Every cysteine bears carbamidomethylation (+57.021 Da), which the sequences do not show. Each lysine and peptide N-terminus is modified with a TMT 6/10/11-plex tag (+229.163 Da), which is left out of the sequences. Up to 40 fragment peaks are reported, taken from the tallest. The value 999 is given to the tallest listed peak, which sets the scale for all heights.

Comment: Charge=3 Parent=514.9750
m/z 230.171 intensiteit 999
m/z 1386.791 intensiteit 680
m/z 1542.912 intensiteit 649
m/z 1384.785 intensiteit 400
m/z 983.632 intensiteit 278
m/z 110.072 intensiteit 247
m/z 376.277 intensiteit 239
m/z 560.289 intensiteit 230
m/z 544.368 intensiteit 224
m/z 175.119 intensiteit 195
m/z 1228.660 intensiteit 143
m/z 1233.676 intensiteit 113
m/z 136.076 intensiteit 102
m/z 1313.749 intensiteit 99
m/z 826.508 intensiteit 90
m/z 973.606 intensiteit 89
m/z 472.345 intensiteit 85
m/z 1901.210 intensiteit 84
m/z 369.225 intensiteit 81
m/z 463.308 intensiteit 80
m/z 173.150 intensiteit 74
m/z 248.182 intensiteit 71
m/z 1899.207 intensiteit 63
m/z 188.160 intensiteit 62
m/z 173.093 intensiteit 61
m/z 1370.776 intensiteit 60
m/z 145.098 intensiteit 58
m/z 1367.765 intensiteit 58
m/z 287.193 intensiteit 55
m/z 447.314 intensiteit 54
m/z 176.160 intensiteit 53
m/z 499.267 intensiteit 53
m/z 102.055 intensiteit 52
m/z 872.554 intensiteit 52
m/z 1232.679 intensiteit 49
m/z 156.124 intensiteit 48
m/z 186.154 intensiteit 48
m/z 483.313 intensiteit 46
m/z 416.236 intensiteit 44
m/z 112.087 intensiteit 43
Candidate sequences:
1) GSADYKSK | confident
Modifications: only the fixed ones; Explained intensity: 43%; Precursor neutral mass: 1541.903 Da; Stretches of unproven order: S2-D4, Y5-K6
Peak labels:
136.076: imm. Y
230.171: tag ion
287.193: b1
376.277: y1
463.308: y2
483.313: y4-18^2+
560.289: b4
983.632: y4
1542.912: parent

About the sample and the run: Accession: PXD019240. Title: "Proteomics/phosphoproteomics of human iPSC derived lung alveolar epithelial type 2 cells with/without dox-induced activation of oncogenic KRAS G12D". This sample is of Homo sapiens origin. Sample details: strain: iPSC line with NKX2-1 GFP and SFTPC tdTomato reporters; material: iPSC-derived alveolar epithelial type 2 cells; genotype: doxycycline-inducible KRAS G12D in AAVS1; extract: whole proteome; tmt mix: doxycycline vs vehicle. The protease used was trypsin. Acquisition instrument: Q Exactive HF-X. Peaks come from MaxQuant's processed lists, in which most multiply charged fragments are given as 1+.